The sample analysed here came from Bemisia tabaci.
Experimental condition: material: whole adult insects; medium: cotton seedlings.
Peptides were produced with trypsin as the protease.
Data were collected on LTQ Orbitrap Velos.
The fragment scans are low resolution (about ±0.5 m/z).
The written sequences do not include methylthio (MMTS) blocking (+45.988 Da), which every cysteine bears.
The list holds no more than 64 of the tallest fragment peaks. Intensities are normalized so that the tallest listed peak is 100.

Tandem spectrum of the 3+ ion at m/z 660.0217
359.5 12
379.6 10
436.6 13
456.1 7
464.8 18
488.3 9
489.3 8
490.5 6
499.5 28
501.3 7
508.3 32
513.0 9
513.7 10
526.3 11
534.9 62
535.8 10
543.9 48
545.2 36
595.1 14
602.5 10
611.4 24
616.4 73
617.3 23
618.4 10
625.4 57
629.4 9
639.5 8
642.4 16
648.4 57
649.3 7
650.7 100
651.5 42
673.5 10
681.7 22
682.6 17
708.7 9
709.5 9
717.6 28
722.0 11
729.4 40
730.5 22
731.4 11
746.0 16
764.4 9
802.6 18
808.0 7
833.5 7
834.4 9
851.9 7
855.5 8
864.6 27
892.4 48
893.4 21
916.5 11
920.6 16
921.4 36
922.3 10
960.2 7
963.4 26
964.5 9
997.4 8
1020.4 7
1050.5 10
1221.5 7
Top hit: HLLHQQNGSAYIAGIVEK
Est. probability: 99%
PTMs: none; Monoisotopic mass: 1977.0432 Da; Bonds covered: 15 of 17; Protein: Enoyl reductase (ER) domain-containing protein (BEMITA_LOCUS11031, A0A9P0F530); Precursor neutral mass: 1977.043 Da
Marked peaks: {"b8^2": 464.8, "y4": 488.3, "b4": 501.3, "b9^2": 508.3, "b10^2": 543.9, "y5": 545.2, "y6": 616.4, "y6 13C": 617.3, "b11^2": 625.4, "b5": 629.4, "b12^2": 681.7, "b13^2": 717.6, "y7": 729.4, "y7 13C": 730.5, "b14^2": 746.0, "b15^2": 802.6, "y15^2": 808.0, "b16^2": 851.9, "y16-H2O^2": 855.5, "y16^2": 864.6, "y8": 892.4, "y8 13C": 893.4, "b17^2": 916.5, "y17^2": 921.4, "y9": 963.4, "y9 13C": 964.5, "b9-H2O": 997.4, "y10": 1050.5}